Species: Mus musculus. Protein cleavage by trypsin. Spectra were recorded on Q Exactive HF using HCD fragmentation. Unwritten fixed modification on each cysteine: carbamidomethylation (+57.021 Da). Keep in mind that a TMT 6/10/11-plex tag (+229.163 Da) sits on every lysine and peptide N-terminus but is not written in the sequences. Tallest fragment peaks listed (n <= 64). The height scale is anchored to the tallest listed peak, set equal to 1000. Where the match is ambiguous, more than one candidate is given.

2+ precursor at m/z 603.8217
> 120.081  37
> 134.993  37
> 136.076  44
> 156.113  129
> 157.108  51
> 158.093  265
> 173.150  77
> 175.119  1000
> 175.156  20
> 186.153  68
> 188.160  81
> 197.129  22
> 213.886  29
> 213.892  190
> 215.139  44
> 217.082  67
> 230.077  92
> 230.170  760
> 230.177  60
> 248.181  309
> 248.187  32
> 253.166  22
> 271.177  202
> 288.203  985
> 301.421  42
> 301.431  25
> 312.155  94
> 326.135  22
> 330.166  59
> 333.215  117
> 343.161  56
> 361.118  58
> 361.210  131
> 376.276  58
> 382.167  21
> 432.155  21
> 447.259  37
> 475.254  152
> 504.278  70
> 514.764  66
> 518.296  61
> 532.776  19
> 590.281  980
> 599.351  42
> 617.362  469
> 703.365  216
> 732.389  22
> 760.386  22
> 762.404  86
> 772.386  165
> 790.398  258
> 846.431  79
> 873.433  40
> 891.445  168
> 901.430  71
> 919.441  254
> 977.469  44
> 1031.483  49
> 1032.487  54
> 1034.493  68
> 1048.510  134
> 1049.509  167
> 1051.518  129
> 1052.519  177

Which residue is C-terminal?
Arginine, i.e. R.

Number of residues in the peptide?
8 residues in total.

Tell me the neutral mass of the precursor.
1205.629 Da = 2 × (m/z − 1.00728).

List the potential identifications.
MNDLSEIR (very strong)

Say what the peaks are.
{"y1-H2O": 157.11, "y1-NH3": 158.09, "y1": 175.12, "internal SE": 217.08, "internal ND": 230.08, "whole tag": 230.17, "y2-NH3": 271.18, "y2": 288.20, "internal LSE-H2O": 312.16, "internal LSE": 330.17, "a1": 333.22, "internal NDL": 343.16, "b1": 361.21, "a2": 447.26, "b2": 475.25, "y4": 504.28, "b3": 590.28, "y5-H2O": 599.35, "y5": 617.36, "b4": 703.37, "y6": 732.39, "a5": 762.40, "b5-H2O": 772.39, "b5": 790.40, "y7": 846.43, "a6": 891.45, "b6-H2O": 901.43, "b6": 919.44}